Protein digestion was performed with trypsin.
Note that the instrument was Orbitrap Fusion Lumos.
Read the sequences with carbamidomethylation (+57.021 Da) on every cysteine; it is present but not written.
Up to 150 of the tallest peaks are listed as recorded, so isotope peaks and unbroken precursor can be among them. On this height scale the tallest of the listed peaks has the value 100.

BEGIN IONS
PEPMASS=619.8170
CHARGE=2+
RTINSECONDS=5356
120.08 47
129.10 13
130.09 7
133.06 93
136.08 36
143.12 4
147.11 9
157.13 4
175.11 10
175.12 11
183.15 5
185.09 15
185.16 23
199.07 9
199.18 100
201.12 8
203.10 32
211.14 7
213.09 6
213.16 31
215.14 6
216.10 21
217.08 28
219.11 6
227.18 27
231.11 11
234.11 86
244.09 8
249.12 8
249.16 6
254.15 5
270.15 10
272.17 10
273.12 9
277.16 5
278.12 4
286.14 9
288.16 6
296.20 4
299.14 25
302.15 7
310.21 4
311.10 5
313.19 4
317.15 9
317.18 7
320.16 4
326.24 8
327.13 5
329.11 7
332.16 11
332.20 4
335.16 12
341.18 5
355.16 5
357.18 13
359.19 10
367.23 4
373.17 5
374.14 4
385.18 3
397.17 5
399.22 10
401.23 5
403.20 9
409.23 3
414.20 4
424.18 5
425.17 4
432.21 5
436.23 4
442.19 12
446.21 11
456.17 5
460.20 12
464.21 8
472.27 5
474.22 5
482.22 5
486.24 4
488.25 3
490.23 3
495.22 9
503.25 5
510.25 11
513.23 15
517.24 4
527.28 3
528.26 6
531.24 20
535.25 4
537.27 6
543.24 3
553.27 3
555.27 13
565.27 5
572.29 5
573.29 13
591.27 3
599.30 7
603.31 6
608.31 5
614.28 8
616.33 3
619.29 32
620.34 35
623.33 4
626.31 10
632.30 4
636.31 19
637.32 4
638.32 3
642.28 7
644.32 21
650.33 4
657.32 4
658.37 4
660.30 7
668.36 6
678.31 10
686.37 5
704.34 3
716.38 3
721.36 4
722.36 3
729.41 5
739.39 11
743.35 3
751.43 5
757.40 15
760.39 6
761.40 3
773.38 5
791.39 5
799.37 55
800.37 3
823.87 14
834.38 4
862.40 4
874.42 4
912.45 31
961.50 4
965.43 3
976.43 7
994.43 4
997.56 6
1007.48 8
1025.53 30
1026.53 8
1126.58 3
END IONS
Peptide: LIGDSSLAFTTN - secure
Modifications: none
Molecular formula: C54H87N13O20
Theoretical neutral mass: 1237.6190 Da
Precursor error: +0.3 ppm
Share of listed intensity explained: 36%
Bond coverage: 8 of 11
Specificity: one end was not made by the enzyme
Annotation:
ion	m/z
Imm-F	120.08
y1	133.06
a2	199.18
y2-H2O	216.10
y2-NH3	217.08
b2	227.18
y2	234.11
int. SSL-H2O	270.15
int. IGD	286.14
int. SSL	288.16
int. AFT-H2O	302.15
y3-H2O	317.15
int. AFT	320.16
int. LAF	332.20
y3	335.16
int. SSLA	359.19
int. IGDS	373.17
b4	399.22
y4-H2O	464.21
y4	482.22
y5-H2O	535.25
y5	553.27
b6-H2O	555.27
b6	573.29
a7	658.37
b7-H2O	668.36
b7	686.37
a8	729.41
b8-H2O	739.39
b8	757.40